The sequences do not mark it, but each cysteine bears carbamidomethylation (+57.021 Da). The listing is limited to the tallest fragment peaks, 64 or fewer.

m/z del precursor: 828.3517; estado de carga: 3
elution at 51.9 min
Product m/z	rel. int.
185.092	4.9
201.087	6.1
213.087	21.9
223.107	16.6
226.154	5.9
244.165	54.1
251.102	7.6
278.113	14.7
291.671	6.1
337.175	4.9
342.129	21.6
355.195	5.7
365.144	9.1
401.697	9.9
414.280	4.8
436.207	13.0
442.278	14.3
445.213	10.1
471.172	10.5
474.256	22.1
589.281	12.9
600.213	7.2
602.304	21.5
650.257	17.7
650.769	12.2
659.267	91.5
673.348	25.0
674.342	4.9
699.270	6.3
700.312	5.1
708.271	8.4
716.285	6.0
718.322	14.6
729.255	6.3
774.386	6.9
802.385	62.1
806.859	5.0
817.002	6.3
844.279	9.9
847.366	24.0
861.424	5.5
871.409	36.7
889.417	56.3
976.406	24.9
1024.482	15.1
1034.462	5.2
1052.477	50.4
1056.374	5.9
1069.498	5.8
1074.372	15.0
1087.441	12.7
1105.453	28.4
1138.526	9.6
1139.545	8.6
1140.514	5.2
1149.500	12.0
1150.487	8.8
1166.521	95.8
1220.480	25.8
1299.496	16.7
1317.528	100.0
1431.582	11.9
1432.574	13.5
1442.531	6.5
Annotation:
* 244.165 = y2 +PK
* 474.256 = y4 +TE
* 589.281 = y5 +D
* 718.322 = y6 +E
* 847.366 = y7 +E
* 976.406 = y8 +E
* 1105.453 = y9 +E
* 1220.480 = y10 +D
* 1317.528 = y11 +P
* 659.267 = y11²⁺
* 1431.582 = y12 +N
* 716.285 = y12²⁺
* 442.278 = b4
* 602.304 = b5 +C
* 673.348 = b6 +A
* 337.175 = b6²⁺
* 802.385 = b7 +E
* 401.697 = b7²⁺
* 889.417 = b8 +S
* 445.213 = b8²⁺
* 1052.477 = b9 +Y
* 1166.521 = b10 +N
* 226.154 = y2-H2O
* 355.195 = y3-H2O
* 700.312 = y6-H2O
* 1087.441 = y9-H2O
* 650.257 = y11-H2O²⁺
* 871.409 = b8-H2O
* 436.207 = b8-H2O²⁺
* 1034.462 = b9-H2O
* 1149.500 = b10-NH3
* 414.280 = a4
* 774.386 = a7
* 861.424 = a8
* 1024.482 = a9
* 1138.526 = a10
* 185.092 = internal PD-CO
* 201.087 = internal AE
* 213.087 = internal PD
* 223.107 = internal SY-CO
* 251.102 = internal SY
* 278.113 = internal YN
* 342.129 = internal PDE
* 365.144 = internal SYN
* 471.172 = internal PDEE
* 600.213 = internal PDEEE
* 729.255 = internal PDEEEE
* 1432.574 = y12 13C
Rank 1: RVSVCAESYNPDEEEEDTEPK
How sure: confident, 99%
PTMs: only the fixed ones; Molecular formula: C101H155N27O44S; Share of listed intensity explained: 89%; Cleavages seen: 15 of 20; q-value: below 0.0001; Stretches of unproven order: R1-V4, T18-E19, P20-K21

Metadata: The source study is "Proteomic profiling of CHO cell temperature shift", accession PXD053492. This one is from Cricetulus griseus. Conditions of this sample: strain: CHO-K1 (monoclonal antibody producing); material: cells; medium: SFM-II; treatment: temperature shift to 31 °C. Peptides were generated by digestion with trypsin. How were the spectra acquired? On Orbitrap Eclipse, using HCD.